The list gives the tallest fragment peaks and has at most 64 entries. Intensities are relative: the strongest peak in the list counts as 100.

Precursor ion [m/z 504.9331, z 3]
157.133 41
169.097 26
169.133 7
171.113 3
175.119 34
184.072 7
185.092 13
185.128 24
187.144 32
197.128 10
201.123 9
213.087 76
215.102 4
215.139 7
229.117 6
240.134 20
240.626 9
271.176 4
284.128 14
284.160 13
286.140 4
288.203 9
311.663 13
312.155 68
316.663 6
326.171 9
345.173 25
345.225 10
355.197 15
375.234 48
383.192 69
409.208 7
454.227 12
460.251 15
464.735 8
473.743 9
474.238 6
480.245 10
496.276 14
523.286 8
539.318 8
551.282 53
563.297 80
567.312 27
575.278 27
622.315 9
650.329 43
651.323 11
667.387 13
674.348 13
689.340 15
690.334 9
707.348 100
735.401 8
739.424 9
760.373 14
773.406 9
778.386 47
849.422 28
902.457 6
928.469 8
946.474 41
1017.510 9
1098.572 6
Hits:
* LAPDVAPAAGSGMSLR - firm, 99%
Modifications: none; Elemental formula: C64H109N19O21S; Share of listed intensity explained: 77%; Backbone bonds with an ion: 11 of 15; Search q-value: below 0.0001; From protein: Probable ATP-binding component of ABC transporter (PA3187, Q9HZ51); Location: 331-346
Marked peaks:
157.133 41 a2
169.097 26 internal AP
169.133 7 ?
171.113 3 internal VA
175.119 34 y1
184.072 7 ?
185.092 13 internal PD-CO
185.128 24 b2
187.144 32 ?
197.128 10 ?
201.123 9 internal SL
213.087 76 internal PD
215.102 4 internal DV
215.139 7 ?
229.117 6 ?
240.134 20 internal APA
240.626 9 ?
271.176 4 y2-NH3
284.128 14 ?
284.160 13 ?
286.140 4 internal DVA
288.203 9 y2
311.663 13 ?
312.155 68 internal PDV
316.663 6 y6-H2O^2
326.171 9 ?
345.173 25 y7-H2O^2
345.225 10 ?
355.197 15 ?
375.234 48 y3
383.192 69 internal APDV
409.208 7 ?
454.227 12 ?
460.251 15 ?
464.735 8 y10-H2O^2
473.743 9 y10^2
474.238 6 ?
480.245 10 internal PDVAP
496.276 14 b5
523.286 8 ?
539.318 8 a6
551.282 53 internal PDVAPA
563.297 80 y5
567.312 27 b6
575.278 27 ?
622.315 9 ?
650.329 43 y6
651.323 11 ?
667.387 13 ?
674.348 13 ?
689.340 15 y7-H2O
690.334 9 ?
707.348 100 y7
735.401 8 b8
739.424 9 ?
760.373 14 y8-H2O
773.406 9 ?
778.386 47 y8
849.422 28 y9
902.457 6 ?
928.469 8 y10-H2O
946.474 41 y10
1017.510 9 y11
1098.572 6 y12-H2O
Probable second peptide in the scan: TIAKPVEVVDDAVR, 3+, precursor 504.62. Ions: 215.139 -> b2 | 345.225 -> y3 | 460.251 -> y4 | 575.278 -> y5 | 674.348 -> y6 | 902.457 -> y8

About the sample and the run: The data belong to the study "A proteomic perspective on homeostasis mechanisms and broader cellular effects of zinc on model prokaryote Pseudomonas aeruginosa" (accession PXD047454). The sample under study is from Pseudomonas aeruginosa PAO1. Sample details: material: cells; medium: M9 minimal medium; time: 16 h (mid-log phase). The digestion used trypsin. Instrument = Q Exactive.